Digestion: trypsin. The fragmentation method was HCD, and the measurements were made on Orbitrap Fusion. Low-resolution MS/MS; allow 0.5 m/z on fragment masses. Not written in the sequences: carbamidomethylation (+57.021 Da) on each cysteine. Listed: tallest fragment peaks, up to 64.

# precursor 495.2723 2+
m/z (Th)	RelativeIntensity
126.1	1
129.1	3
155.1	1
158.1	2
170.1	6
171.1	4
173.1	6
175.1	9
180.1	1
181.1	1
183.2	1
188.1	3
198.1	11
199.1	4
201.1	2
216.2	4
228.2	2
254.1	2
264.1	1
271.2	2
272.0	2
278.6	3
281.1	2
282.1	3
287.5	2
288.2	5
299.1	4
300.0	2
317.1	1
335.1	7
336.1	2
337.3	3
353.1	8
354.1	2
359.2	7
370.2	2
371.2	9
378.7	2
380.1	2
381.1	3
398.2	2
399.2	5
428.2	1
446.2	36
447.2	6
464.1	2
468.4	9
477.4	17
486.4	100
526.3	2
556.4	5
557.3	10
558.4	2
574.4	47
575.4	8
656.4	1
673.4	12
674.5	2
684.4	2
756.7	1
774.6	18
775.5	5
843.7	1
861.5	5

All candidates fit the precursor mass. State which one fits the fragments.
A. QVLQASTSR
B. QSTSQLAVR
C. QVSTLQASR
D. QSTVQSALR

D, sequence QSTVQSALR.

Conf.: 0.99
Peak labels: y1 at 175.1, a2 at 188.1, b2-H2O at 198.1, b2 at 216.2, y2 at 288.2, b3-H2O at 299.1, y6^2 at 337.3, y3 at 359.2, b4-H2O at 398.2, b4-NH3 at 399.2, y4 at 446.2, y4 13C at 447.2, parent-H2O^2 at 486.4, y5-H2O at 556.4, y5-NH3 at 557.3, y5-NH3 13C at 558.4, y5 at 574.4, y5 13C at 575.4, y6 at 673.4, y6 13C at 674.5, b7-H2O at 684.4, y7 at 774.6, y7 13C at 775.5, y8 at 861.5